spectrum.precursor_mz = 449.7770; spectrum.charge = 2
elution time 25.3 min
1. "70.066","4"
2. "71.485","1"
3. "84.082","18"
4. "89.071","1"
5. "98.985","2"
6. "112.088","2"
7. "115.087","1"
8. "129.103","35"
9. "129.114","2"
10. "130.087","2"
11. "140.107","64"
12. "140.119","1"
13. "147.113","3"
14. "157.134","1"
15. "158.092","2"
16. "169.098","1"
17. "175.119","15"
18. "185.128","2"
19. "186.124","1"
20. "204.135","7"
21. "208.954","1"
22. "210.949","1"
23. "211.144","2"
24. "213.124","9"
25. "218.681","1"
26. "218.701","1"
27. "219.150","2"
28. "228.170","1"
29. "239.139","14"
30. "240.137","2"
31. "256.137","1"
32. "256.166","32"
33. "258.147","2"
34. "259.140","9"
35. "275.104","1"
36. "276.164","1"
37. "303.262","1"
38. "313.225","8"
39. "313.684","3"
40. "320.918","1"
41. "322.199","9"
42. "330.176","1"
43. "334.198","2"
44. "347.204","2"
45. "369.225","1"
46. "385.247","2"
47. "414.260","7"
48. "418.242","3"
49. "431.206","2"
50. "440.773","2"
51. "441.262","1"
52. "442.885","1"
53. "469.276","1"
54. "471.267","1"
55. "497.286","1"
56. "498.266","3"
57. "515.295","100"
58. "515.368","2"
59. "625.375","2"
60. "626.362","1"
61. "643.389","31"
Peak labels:
mz,ion
515.295,y5
256.166,b2
643.389,y6
84.082,imm. K-NH3
175.119,y1
239.139,b2-NH3
259.140,y2-NH3
322.199,y6^2+
313.225,internal K(+56.03)K
414.260,y7^2+
70.066,imm. P
418.242,y4
498.266,y5-NH3
313.684,y6-NH3^2+
158.092,y1-NH3
258.147,y5^2+
347.204,y3
440.773,p-H2O^2+
129.114,imm. R
112.088,imm. R-NH3
625.375,y6-H2O
228.170,a2
441.262,p-NH3^2+
276.164,y2
497.286,y5-H2O
330.176,y3-NH3
169.098,internal PA
626.362,y6-NH3
Candidate: AK(+56.03)KPAATR
Est. probability: 0.90
Not ruled out: none close
Calculated monoisotopic mass: 897.5396 Da
Error: -0.2 ppm
Share of listed intensity explained: 64%
Bond coverage: 7 of 7
Species: Homo sapiens
Precursor neutral mass: 897.539 Da
Order not fixed by the main ion series: none

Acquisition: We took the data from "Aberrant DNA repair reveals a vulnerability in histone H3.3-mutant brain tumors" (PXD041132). Species sampled: Homo sapiens. Experimental condition: strain: U2OS; material: cells (histone gel bands from total extract). The digesting enzyme was trypsin. Fragmentation by HCD; spectra measured on Q Exactive HF.